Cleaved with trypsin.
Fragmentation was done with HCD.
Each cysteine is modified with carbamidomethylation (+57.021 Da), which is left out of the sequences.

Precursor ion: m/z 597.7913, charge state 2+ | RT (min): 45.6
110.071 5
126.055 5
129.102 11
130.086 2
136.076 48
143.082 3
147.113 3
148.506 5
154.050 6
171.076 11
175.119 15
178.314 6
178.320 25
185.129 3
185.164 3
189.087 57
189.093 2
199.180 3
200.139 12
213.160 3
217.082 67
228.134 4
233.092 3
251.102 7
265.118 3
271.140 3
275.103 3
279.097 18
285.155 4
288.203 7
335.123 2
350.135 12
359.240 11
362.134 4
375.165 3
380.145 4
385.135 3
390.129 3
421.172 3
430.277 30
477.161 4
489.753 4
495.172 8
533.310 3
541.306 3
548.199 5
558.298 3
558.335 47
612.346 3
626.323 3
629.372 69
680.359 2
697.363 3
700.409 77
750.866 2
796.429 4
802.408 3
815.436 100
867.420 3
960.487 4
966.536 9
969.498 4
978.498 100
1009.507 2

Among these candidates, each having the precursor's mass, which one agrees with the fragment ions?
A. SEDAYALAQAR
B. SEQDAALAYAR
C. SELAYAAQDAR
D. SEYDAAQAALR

The peptide is SEYDAAQAALR (D).

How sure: very strong, 99%
Assigned peaks: 136.076 = imm(Y), 143.082 = AA internal, 175.119 = y1, 185.129 = AL internal, 189.087 = a2, 217.082 = b2, 251.102 = YD-CO internal, 271.140 = AAQ internal, 279.097 = YD internal, 288.203 = y2, 350.135 = YDA internal, 359.240 = y3, 362.134 = b3-H2O, 380.145 = b3, 421.172 = YDAA internal, 430.277 = y4, 477.161 = b4-H2O, 489.753 = y9++, 495.172 = b4, 541.306 = y5-NH3, 548.199 = b5-H2O, 558.335 = y5, 612.346 = y6-NH3, 629.372 = y6, 700.409 = y7, 815.436 = y8, 960.487 = y9-H2O, 978.498 = y9